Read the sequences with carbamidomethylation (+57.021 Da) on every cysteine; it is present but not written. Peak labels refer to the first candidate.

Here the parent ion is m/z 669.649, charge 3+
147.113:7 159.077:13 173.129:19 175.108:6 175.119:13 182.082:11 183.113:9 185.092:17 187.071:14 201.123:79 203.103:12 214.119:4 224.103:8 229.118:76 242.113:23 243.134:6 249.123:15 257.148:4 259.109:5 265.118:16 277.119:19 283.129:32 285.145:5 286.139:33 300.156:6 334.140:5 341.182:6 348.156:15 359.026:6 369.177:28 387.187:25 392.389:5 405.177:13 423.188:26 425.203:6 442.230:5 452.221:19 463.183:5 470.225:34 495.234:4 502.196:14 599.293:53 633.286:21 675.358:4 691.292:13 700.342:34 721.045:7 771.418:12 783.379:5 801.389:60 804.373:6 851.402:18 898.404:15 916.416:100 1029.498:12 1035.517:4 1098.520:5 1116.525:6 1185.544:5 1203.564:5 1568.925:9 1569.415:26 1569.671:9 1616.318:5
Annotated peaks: y1 = 175.119, y3 = 452.221, y4 = 599.293, y5 = 700.342, y6 = 801.389, y7 = 916.416, y8 = 1029.498, y9 = 1116.525, y10 = 1203.564, b2 = 229.118, b6 = 691.292, b7 = 804.373, y6-H2O = 783.379, y7-H2O = 898.404, y9-H2O = 1098.520, y10-H2O = 1185.544, a2 = 201.123, int(EG-CO) = 159.077, int(TT-CO) = 175.108, int(TT-H2O) = 185.092, int(EG) = 187.071, int(TT) = 203.103, int(EL) = 243.134, int(TF) = 249.123, int(EF-H2O) = 259.109, int(EF) = 277.119, int(GEL) = 300.156, int(FEG) = 334.140, int(GELS) = 387.187, int(EFEG) = 463.183
Best candidate: VEFEGELSSIDTTFNYR 99%
Modifications: none; Chemical formula: C89H131N21O32; Share of listed intensity explained: 59%; Cleavages seen: 11 of 16; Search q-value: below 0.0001; Protein's organism: Schistosoma mansoni; Measured neutral mass: 2005.925 Da; Order not fixed by the main ion series: V1-E2, F3-E6, N15-Y16

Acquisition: Taxon: Schistosoma mansoni. The peptides result from digestion with trypsin.